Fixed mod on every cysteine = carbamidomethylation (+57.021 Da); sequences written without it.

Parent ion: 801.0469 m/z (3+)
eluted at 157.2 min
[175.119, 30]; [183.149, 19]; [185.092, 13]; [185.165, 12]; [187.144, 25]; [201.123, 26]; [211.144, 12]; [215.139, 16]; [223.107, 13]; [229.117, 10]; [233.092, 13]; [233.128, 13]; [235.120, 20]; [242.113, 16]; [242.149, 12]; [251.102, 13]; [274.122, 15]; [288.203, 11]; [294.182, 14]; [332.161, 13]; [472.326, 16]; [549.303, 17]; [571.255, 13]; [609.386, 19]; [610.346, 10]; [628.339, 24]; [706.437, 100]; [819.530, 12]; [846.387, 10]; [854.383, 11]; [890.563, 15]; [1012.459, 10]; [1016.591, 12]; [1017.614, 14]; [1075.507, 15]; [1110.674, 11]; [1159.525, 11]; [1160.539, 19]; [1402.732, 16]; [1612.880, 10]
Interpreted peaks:
294.18	y2
1016.59	y8
251.10	b2
233.09	b2-H2O
332.16	b3-H2O
223.11	a2
Proposed sequence: YSVWEGNPYCEPHYLVLFK
Probability: 60%
Measured neutral mass: 2400.119 Da

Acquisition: The origin of the sample is Schistosoma mansoni. Digestion was done with trypsin.